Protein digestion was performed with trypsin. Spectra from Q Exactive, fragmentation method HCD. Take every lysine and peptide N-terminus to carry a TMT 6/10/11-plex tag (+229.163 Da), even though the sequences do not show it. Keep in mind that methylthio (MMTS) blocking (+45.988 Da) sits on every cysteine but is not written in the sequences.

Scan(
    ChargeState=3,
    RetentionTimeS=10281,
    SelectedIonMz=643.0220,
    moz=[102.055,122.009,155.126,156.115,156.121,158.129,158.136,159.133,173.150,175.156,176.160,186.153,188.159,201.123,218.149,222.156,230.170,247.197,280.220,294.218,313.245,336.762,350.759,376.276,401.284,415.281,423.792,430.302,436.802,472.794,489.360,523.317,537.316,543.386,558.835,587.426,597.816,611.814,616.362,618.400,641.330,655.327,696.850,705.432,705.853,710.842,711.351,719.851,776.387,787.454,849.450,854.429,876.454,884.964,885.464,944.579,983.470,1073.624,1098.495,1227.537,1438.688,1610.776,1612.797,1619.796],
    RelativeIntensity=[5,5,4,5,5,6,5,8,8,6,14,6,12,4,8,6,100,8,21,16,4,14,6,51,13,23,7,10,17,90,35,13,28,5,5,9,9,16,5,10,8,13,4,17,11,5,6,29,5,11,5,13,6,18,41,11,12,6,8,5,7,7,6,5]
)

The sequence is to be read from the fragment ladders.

The precursor has m/z 643.0220 and charge 3+, which gives a neutral mass of 1926.044 Da.

Take water plus a proton (19.018) as the start and read the y series from the C-terminus:
y1 376.276: +357.258 = K(+229.16)
y2 489.360: +113.084 = L/I
y3 618.400: +129.040 = E
y4 705.432: +87.032 = S
y5 854.429: +148.997 = C(+45.99)
y6 983.470: +129.041 = E
y7 1098.495: +115.025 = D
y8 1227.537: +129.042 = E
Whole peptide (MH+) minus the last y ion: 699.51 = a gap, perhaps K(+229.16) + L/I, after taking off the terminal +229.16

b ladder as read from the N-terminus, with a proton (1.007) as the base:
b1 587.426: +586.419 = K(+229.16) with the terminal +229.16
b 944.579: +357.153 = a gap (residues unknown)
b 1073.624: +129.045 = E
b 1438.688: +365.064 = a gap (residues unknown)
From the final b ion to the full peptide (MH+, water subtracted): 470.35 = a gap, perhaps K(+229.16) + L/I

The complement of y 1227.537 lies 113.10 from b 587.426: L/I

The assignment is KLEDECSELK, and calculation gives its mass as 1926.041 Da. These steps cannot tell L from I.

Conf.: 0.99
Interpreted peaks: 376.28: y1 +K; 489.36: y2 +L; 618.40: y3 +E; 705.43: y4 +S; 854.43: y5 +C; 983.47: y6 +E; 1098.50: y7 +D; 1227.54: y8 +E; 587.43: b1 +K; 294.22: b1(2+); 350.76: b2(2+) +L; 415.28: b3(2+) +E; 944.58: b4 +D; 472.79: b4(2+); 1073.62: b5 +E; 537.32: b5(2+); 611.81: b6(2+) +C; 655.33: b7(2+) +S; 1438.69: b8 +E; 719.85: b8(2+); 776.39: b9(2+) +L; 710.84: b8-H2O(2+); 102.06: imm E; 230.17: whole tag